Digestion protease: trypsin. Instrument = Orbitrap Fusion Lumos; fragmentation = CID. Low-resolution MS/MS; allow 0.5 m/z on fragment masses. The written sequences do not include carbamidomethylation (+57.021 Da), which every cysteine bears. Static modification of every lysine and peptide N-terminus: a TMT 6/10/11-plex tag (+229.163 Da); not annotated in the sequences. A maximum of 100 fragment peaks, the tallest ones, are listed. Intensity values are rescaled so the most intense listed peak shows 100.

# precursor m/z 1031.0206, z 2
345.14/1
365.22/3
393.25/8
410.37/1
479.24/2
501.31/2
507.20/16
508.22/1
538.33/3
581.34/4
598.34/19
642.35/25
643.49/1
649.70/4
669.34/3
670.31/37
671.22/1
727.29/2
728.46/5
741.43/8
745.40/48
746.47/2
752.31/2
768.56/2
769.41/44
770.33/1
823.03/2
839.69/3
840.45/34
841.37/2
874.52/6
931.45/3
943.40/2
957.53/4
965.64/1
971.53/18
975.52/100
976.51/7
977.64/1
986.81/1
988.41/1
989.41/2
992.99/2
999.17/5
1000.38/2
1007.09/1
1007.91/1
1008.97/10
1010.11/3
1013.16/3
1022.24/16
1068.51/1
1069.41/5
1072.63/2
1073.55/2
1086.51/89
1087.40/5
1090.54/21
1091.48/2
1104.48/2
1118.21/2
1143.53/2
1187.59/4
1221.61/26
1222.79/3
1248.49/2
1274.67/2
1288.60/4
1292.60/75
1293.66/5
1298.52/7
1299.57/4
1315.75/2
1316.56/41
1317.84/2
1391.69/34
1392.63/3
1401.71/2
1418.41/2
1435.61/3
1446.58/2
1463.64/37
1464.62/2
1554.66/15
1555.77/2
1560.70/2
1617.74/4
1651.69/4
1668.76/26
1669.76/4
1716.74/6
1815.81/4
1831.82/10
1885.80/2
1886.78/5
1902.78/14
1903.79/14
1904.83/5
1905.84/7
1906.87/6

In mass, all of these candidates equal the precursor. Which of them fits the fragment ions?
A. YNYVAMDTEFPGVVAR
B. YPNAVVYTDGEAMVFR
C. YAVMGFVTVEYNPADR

YNYVAMDTEFPGVVAR, labeled A.

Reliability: 99%
Assigned peaks:
501.31  y5
598.34  y6
745.40  y7
874.52  y8
975.52  y9
1090.54  y10
1221.61  y11
1292.60  y12
1391.69  y13
1554.66  y14
1668.76  y15
393.25  b1
507.20  b2
670.31  b3
769.41  b4
840.45  b5
971.53  b6
1086.51  b7
1187.59  b8
1316.56  b9
1463.64  b10
1560.70  b11
1617.74  b12
1716.74  b13
1815.81  b14
1886.78  b15
581.34  y6-NH3
728.46  y7-NH3
957.53  y9-H2O
1072.63  y10-H2O
1651.69  y15-NH3
1068.51  b7-H2O
1069.41  b7-NH3
1298.52  b9-H2O
1446.58  b10-NH3
365.22  a1
479.24  a2
642.35  a3
741.43  a4
943.40  a6
1288.60  a9
1435.61  a10
1022.24  p-H2O 2+
508.22  b2 iso1
671.22  b3 iso1
746.47  y7 iso1
770.33  b4 iso1
841.37  b5 iso1
976.51  y9 iso1
1087.40  b7 iso1
1091.48  y10 iso1
1222.79  y11 iso1
1293.66  y12 iso1
1392.63  y13 iso1
1464.62  b10 iso1
1555.77  y14 iso1
1669.76  y15 iso1